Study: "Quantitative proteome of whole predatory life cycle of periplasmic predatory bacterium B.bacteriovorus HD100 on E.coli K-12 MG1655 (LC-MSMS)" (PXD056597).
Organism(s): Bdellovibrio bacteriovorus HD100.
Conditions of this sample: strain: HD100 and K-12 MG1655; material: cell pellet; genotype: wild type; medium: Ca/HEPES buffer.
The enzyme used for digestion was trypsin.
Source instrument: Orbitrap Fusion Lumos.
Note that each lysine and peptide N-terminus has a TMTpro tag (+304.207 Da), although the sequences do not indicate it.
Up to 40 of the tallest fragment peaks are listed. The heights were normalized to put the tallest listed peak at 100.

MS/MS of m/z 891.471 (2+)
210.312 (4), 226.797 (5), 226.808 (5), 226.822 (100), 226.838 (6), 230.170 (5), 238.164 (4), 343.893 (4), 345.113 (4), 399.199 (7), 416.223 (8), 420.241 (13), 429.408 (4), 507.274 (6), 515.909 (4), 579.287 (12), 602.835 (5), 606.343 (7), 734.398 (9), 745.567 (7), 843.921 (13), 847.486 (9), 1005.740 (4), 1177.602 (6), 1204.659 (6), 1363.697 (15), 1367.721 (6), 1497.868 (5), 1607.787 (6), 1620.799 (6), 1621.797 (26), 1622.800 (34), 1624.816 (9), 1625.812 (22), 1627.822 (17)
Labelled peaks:
| m/z | ion |
|---|---|
| 416.223 | y4 |
| 579.287 | y5 |
| 420.241 | b1 |
| 507.274 | b2 |
| 606.343 | b3 |
| 734.398 | b4 |
| 847.486 | b5 |
| 399.199 | y4-NH3 |
First choice: DSVQILNEYPGSR (very strong)
Modifications: only the fixed ones; Molecular formula: C71[13C]7H125N19[15N]2O26; Backbone bonds with an ion: 7 of 12; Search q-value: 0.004; Protein: Putative soluble lytic transglycosylase (mltE, Q6MNV6); Taxon: Bdellovibrio bacteriovorus; Neutral mass: 1780.927 Da; Order not shown by the fragments: L6-E8, P10-R13